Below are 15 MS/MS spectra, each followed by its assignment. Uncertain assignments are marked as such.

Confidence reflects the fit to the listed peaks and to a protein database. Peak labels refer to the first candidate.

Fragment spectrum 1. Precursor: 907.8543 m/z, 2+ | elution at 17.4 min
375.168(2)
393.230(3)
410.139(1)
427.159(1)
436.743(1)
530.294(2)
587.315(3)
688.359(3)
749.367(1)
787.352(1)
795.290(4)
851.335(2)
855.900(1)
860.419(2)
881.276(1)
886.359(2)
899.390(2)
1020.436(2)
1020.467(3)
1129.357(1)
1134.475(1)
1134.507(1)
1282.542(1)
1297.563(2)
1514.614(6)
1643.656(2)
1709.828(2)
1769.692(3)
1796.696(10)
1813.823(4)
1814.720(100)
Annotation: 1814.720 = precursor+, 1514.614 = y13+, 795.290 = b7+, 393.230 = y3+, 587.315 = y5+, 688.359 = y6+, 1643.656 = y14+, 1297.563 = y11+, 1020.436 = y9+, 530.294 = y4+, 860.419 = y8+, 1134.475 = y10+
Best hit: [Carbamidomethyl]-GGEGC[Carbamidomethyl]YNC[Carbamidomethyl]GDTGHFAR
How sure: uncertain

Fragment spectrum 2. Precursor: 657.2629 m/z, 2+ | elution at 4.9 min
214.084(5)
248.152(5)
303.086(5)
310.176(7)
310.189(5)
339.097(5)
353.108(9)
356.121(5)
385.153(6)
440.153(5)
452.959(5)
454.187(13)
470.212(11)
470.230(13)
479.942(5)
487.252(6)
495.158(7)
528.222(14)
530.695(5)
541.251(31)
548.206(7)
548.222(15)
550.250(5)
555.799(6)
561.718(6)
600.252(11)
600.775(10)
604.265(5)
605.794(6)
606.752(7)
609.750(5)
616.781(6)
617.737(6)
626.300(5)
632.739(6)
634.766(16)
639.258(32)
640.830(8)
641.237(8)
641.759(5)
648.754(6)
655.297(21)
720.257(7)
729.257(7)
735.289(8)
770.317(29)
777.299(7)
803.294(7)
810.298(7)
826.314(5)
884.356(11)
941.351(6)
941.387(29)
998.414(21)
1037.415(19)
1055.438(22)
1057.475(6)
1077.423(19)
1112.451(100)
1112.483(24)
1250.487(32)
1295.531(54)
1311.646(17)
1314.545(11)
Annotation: none made
Best hit: no confident match

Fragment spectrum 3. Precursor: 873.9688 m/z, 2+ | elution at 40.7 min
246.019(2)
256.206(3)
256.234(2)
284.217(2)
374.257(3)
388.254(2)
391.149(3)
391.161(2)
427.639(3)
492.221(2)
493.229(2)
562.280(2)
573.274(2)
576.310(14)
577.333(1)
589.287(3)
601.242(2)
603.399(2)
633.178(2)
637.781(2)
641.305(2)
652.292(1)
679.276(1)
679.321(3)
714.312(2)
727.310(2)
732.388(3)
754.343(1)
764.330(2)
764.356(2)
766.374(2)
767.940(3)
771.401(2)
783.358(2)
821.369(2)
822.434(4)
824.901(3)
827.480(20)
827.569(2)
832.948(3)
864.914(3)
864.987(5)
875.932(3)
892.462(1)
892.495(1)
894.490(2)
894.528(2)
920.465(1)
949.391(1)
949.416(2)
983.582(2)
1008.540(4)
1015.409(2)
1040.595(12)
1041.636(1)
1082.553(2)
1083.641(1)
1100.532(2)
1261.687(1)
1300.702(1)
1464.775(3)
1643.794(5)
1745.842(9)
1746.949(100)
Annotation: 1746.949 = precursor+, 827.480 = y7+, 576.310 = b4+, 1040.595 = y10+, 256.206 = a2+, 374.257 = y3+, 732.388 = y13++, 983.582 = y9+, 920.465 = b8+, 1300.702 = y12+
Best hit: [Carbamidomethyl]-ILYEMGGVPENIARK
How sure: uncertain

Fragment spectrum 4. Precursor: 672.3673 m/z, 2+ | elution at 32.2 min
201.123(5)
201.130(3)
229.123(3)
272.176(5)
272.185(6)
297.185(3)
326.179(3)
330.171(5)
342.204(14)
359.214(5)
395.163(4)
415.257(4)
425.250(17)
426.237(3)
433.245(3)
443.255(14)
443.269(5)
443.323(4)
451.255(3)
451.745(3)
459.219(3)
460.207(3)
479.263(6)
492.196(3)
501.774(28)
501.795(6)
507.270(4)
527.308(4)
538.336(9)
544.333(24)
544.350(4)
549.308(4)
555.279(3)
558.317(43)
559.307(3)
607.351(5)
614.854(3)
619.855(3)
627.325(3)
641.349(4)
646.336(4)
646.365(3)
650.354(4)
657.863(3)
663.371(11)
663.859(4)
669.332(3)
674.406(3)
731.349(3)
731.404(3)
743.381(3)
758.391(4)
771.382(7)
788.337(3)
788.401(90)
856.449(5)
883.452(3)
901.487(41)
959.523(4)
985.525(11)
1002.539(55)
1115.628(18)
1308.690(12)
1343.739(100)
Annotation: 1343.739 = precursor+, 788.401 = y6+, 1002.539 = y8+, 558.317 = y9++, 901.487 = y7+, 501.774 = y8++, 544.333 = y4+, 1115.628 = y9+, 425.250 = b4-H2O+, 443.255 = b4+, 342.204 = b3+, 663.371 = precursor-H2O++, 985.525 = b8+, 538.336 = b5-H2O+, 771.382 = y6-NH3+, 330.171 = int TLD, 359.214 = y3+, 272.176 = y2+, 201.123 = a2+, 663.859 = precursor-NH3++, 527.308 = y4-NH3+, 549.308 = y9-H2O++, 451.255 = y7++, 229.123 = b2+, 614.854 = y10++
Best hit: DLLTLDEK[Carbamidomethyl]SPR
How sure: favoured

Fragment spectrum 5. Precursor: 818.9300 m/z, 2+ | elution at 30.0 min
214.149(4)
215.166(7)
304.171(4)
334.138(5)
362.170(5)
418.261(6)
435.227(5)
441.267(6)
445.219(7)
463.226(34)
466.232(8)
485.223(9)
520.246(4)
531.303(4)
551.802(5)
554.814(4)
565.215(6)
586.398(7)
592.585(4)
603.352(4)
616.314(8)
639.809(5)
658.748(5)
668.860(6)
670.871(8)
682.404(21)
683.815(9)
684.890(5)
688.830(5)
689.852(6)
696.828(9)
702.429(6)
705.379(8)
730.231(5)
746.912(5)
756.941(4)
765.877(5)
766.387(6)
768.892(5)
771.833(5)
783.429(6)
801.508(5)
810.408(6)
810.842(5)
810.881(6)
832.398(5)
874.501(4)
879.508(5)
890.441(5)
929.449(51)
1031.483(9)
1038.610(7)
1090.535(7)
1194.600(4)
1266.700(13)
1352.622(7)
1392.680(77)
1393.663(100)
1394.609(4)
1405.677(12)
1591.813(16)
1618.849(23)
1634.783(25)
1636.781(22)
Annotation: 1266.700 = y11+, 485.223 = b4+, 1038.610 = y9+, 810.408 = precursor-NH3++
Best hit: C[Pyro-carbamidomethyl]KVNNKDLPAPIER
How sure: outside chance

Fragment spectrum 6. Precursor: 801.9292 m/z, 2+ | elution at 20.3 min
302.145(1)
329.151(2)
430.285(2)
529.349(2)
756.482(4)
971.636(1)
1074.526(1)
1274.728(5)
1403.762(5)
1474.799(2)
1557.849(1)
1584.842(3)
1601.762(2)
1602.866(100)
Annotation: 1602.866 = precursor+, 1403.762 = y14+, 1274.728 = y13+, 756.482 = y8+, 329.151 = b3+, 529.349 = y5+, 1474.799 = y15+, 430.285 = y4+, 1074.526 = b11+
Best hit: [Carbamidomethyl]-AAETSDSKGAVVVGVR
How sure: uncertain

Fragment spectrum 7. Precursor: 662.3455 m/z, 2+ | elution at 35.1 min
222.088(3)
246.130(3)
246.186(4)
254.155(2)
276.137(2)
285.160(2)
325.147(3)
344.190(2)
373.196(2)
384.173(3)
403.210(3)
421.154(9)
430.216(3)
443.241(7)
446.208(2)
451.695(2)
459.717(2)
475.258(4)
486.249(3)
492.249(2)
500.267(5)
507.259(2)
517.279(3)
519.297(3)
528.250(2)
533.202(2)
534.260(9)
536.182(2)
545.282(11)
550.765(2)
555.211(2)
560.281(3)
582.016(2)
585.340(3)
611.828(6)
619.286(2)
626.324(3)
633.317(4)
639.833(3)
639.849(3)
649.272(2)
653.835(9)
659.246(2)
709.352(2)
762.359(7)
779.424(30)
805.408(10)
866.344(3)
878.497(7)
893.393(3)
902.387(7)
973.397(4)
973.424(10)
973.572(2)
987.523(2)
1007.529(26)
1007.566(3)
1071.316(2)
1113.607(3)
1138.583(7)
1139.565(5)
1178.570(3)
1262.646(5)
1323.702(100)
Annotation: 1323.702 = precursor+, 779.424 = y6+, 1007.529 = y8+, 545.282 = b4+, 805.408 = b6+, 653.835 = precursor-NH3++, 1138.583 = y9+, 878.497 = y7+, 246.186 = y2+, 633.317 = int PYC[Carbamidomethyl]IV, 519.297 = y4+, 403.210 = b6++, 446.208 = b3+, 528.250 = b4-NH3+, 373.196 = int C[Carbamidomethyl]IV
Best hit: K[Carbamidomethyl]MEVPYC[Carbamidomethyl]IVK
How sure: uncertain
Other candidates: [Carbamidomethyl]-KMEVPYC[Carbamidomethyl]IVK - outside chance

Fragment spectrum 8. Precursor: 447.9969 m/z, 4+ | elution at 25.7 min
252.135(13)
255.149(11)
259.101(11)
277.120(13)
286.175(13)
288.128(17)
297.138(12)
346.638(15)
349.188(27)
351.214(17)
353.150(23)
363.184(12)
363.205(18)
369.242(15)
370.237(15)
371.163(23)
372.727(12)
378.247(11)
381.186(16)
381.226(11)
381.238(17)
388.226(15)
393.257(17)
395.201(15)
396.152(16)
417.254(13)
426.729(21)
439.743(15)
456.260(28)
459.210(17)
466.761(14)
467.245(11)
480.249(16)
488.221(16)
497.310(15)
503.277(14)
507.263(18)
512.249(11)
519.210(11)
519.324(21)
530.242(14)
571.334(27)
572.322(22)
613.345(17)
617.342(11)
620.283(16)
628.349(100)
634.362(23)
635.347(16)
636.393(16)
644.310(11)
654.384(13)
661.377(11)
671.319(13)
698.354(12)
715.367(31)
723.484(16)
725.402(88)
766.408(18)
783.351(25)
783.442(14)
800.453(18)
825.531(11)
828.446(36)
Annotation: 628.349 = y6+, 725.402 = y7+, 828.446 = b7+, 715.367 = b6+, 456.260 = y4-H2O+, 349.188 = b2+, 800.453 = a7+, 363.205 = y7++, 480.249 = int PGPEV, 252.135 = int PGP
Best hit: K[Carbamidomethyl]YHASAIHVPGPEVAR
How sure: outside chance
Other candidates: KYH[Carbamidomethyl]ASAIHVPGPEVAR - outside chance

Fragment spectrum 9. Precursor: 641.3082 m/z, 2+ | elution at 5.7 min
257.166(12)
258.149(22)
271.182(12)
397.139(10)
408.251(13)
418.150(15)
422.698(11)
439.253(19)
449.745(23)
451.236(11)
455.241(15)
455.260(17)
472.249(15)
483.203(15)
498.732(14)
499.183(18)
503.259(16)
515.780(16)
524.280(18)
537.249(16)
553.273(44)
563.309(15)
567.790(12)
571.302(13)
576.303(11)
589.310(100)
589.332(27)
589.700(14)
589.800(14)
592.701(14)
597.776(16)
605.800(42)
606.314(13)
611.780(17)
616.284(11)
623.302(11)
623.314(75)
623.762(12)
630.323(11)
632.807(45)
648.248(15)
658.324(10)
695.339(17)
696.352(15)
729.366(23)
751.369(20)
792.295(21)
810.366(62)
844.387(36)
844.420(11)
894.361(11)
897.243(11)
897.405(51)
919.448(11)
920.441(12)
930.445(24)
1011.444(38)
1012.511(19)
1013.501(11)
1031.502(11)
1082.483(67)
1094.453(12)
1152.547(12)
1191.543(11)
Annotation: 1082.483 = y10+, 810.366 = y7+, 897.405 = y8+, 632.807 = precursor-NH3++, 553.273 = y4+, 605.800 = y11++, 1011.444 = y9+, 844.387 = b9+, 729.366 = b8+, 258.149 = y2-NH3+, 695.339 = y6+, 472.249 = b5+, 271.182 = b3+, 257.166 = y2-H2O+, 630.323 = a7+, 422.698 = b9++, 658.324 = b7+
Best hit: AKANSDAADYQK
How sure: secure
Chemical formula: C53H84N16O21
Monoisotopic mass: 1280.5997 Da
Precursor error: +1.7 ppm
Bonds covered: 9 of 11

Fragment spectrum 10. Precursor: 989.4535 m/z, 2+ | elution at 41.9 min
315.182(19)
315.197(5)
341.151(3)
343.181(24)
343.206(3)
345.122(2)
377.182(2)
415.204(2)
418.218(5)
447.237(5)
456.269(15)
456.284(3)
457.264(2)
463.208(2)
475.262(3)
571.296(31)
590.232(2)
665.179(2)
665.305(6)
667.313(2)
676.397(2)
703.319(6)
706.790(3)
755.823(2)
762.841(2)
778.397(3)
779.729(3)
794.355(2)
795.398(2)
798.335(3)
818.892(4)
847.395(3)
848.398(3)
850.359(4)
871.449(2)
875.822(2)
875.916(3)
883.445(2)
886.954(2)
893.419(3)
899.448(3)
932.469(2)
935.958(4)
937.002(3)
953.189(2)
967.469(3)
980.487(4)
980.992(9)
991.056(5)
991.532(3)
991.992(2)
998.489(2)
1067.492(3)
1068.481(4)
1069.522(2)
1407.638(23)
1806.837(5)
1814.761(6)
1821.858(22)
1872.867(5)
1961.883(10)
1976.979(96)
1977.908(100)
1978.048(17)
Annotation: 571.296 = b4+, 343.181 = b2+, 1407.638 = y13+, 456.269 = b3+, 447.237 = y4+, 1068.481 = b9-NH3+, 893.419 = y8+, 1067.492 = y10+, 341.151 = int PNE, 778.397 = y7+, 415.204 = int WLD
Best hit: [Carbamidomethyl]-VWLDPNESSDISMANSR
How sure: favoured

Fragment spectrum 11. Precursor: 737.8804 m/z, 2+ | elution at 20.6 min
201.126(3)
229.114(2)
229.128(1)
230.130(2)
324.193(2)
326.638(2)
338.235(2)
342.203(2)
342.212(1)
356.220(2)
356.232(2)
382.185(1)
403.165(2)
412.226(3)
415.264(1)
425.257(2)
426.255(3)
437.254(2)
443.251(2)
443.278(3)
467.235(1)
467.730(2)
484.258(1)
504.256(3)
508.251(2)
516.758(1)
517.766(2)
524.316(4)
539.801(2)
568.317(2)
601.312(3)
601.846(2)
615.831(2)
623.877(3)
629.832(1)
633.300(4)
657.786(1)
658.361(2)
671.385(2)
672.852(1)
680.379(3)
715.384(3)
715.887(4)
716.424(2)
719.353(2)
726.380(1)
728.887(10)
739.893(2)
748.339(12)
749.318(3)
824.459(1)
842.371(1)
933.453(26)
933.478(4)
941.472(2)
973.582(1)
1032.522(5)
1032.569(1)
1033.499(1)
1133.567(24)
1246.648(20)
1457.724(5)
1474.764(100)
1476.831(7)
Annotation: 1474.764 = precursor+, 933.453 = y7+, 1133.567 = y9+, 1246.648 = y10+, 748.339 = y6+, 728.887 = precursor-H2O++, 1032.522 = y8+, 633.300 = y5+, 524.316 = b5-H2O+, 504.256 = y4+, 201.126 = a2+, 680.379 = y11++, 324.193 = b3-H2O+, 443.251 = b4+, 342.203 = b3+, 508.251 = y8-NH3++, 516.758 = y8++, 824.459 = b7-H2O+, 467.235 = y7++
Best hit: DIITVK[Carbamidomethyl]DEQNSR
How sure: favoured

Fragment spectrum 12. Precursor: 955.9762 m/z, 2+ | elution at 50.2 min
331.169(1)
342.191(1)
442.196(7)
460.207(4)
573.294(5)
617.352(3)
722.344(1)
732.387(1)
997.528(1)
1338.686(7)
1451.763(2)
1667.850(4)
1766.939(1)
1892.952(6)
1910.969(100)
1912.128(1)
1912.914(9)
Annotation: 1910.969 = precursor+, 442.196 = b4-H2O+, 1338.686 = y11+, 573.294 = b5+, 460.207 = b4+, 1667.850 = y14+, 617.352 = y5+, 1451.763 = y12+, 1766.939 = y15+, 331.169 = b3+, 732.387 = y6+, 722.344 = int PIMHQD, 342.191 = int PIM
Best hit: [Carbamidomethyl]-SVSELPIMHQDWLNGK
How sure: uncertain

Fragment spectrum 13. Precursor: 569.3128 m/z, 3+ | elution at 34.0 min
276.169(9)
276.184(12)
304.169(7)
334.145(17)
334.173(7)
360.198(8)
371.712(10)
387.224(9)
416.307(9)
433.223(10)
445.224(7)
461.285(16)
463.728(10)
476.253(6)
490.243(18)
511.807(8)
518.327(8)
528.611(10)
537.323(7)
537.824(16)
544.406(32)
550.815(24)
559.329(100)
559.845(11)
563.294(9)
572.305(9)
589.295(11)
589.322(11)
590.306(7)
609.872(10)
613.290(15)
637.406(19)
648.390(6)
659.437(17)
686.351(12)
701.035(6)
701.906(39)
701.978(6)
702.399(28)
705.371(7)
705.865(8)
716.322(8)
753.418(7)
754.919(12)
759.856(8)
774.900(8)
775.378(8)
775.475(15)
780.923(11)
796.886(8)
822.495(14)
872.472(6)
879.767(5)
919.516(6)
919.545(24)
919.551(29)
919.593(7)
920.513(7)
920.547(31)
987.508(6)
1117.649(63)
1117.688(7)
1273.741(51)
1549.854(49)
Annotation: 559.329 = y9++, 1117.649 = y9+, 1273.741 = y11+, 1549.854 = y13+, 550.815 = y9-NH3++, 919.545 = y7+, 334.145 = int FEG, 822.495 = y6+, 686.351 = b6+, 416.307 = y3+, 304.169 = b2+
Best hit: [Carbamidomethyl]-VFEGVPTPYDKIKR
How sure: favoured

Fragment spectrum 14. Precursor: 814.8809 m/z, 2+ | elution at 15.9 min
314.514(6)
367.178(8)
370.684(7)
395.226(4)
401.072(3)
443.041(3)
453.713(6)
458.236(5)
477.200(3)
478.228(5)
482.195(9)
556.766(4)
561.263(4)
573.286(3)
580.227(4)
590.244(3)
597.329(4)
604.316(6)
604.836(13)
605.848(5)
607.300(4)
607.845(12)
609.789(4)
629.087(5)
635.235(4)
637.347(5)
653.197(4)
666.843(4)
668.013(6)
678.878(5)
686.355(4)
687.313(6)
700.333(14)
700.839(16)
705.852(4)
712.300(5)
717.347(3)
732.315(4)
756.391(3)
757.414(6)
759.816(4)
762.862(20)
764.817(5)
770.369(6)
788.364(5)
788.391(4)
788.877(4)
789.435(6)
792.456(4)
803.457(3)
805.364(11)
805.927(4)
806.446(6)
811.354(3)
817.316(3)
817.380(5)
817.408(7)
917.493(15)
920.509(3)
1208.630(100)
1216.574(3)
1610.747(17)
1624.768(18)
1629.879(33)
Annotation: 700.839 = y12++ M+1, 700.333 = y12++, 482.195 = b4+, 367.178 = b3+, 712.300 = b6+, 811.354 = b7+, 717.347 = y6+
Best hit: TQHDETVTNDEIAR
How sure: uncertain

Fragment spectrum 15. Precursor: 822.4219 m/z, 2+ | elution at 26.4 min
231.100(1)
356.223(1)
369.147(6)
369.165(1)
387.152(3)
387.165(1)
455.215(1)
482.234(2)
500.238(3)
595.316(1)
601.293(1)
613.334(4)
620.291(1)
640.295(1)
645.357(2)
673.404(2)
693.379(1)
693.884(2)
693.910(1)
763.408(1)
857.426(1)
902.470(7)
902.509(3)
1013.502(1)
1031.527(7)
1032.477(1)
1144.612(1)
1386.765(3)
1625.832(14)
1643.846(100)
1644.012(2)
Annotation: 1643.846 = precursor+, 902.470 = y8+, 1031.527 = y9+, 369.147 = b3-H2O+, 613.334 = b5+, 387.152 = b3+, 500.238 = b4+, 482.234 = b4-H2O+, 673.404 = y5+, 693.884 = y12++ M+1, 1144.612 = y10+, 595.316 = b5-H2O+, 620.291 = b11-NH3++, 1013.502 = y9-H2O+, 231.100 = a2+, 693.379 = y12++
Best hit: EEQLLEGGDRELQK
How sure: probable
Chemical formula: C68H114N20O27
Monoisotopic mass: 1642.8162 Da
Precursor error: +7.9 ppm
Bonds covered: 6 of 13

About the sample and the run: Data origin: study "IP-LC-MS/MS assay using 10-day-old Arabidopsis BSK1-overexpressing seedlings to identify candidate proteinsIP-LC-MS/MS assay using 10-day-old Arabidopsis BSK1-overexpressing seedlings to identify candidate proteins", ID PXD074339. Species of origin: Arabidopsis thaliana. Conditions of this sample: material: seedlings; time: 10 days; extract: anti-GFP immunoprecipitation. The peptides come from proteins digested with trypsin. The instrument in this experiment was timsTOF Pro; ions were fragmented by CID.